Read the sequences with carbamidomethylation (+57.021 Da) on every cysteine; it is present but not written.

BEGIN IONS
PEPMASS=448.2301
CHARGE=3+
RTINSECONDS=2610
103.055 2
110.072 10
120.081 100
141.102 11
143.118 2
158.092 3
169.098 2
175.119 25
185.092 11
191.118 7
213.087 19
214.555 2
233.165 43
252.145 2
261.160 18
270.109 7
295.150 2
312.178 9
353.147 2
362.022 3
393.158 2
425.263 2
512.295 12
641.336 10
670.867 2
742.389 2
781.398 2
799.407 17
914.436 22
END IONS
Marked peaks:
| m/z | ion |
|---|---|
| 175.119 | y1 |
| 312.178 | y2 |
| 425.263 | y3 |
| 512.295 | y4 |
| 641.336 | y5 |
| 742.389 | y6 |
| 799.407 | y7 |
| 914.436 | y8 |
| 261.160 | b2 |
| 158.092 | y1-NH3 |
| 295.150 | y2-NH3 |
| 781.398 | y7-H2O |
| 233.165 | a2 |
| 141.102 | int. AP-CO |
| 169.098 | int. AP |
| 185.092 | int. PD-CO |
| 213.087 | int. PD |
| 270.109 | int. PDG |
| 110.072 | H immonium |
| 120.081 | F immonium |
Proposed sequence: LFAPDGTESLHR
How sure: firm, 99%
Modifications: none | Chemical formula: C59H91N17O19 | Explained intensity: 93% | Backbone bonds with an ion: 9 of 11 | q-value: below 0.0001 | Neutral mass: 1341.668 Da | Stretches of unproven order: L1-F2, A3-P4

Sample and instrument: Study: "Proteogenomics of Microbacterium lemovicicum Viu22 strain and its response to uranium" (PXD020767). The biological source of the sample is Microbacterium sp. LEw-1055. The sample: strain: Viu22. Digestion of the proteins employed trypsin. The measurements were made on Q Exactive HF.